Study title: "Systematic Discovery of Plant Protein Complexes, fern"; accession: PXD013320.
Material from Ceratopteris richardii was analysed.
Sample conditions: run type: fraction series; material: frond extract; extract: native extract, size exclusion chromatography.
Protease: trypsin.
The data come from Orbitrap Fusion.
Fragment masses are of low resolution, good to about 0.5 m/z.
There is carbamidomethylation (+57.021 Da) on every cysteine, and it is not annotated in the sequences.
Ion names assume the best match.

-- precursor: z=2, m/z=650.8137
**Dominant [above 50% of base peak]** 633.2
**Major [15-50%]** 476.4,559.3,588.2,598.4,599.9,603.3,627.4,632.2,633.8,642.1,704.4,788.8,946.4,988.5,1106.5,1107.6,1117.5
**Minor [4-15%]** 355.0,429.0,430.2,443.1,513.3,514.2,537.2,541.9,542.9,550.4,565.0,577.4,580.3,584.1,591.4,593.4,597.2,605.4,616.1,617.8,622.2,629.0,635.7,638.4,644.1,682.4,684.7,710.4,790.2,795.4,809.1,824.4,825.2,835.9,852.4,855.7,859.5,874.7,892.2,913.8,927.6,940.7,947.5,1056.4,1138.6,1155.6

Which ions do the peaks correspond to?
y4 (476.4) | y5 (591.4) | y6 (704.4) | y8 (946.4) | y9 (1106.5) | y10^2 (622.2) | b3 (355.0) | b5 (597.2) | b6 (710.4) | b7 (825.2) | b9^2 (513.3) | b5-NH3 (580.3) | prec-H2O^2 (642.1) | y8+i (947.5) | y9+i (1107.6)

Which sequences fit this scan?
GHCEILDLSEK
Reliability: 99%

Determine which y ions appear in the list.
y4, y5, y6, y8, y9 and y10.

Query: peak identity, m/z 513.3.
m/z 513.3 is labelled b9^2, which refers to the first 9 residues (GHCEILDLS), charge 2+.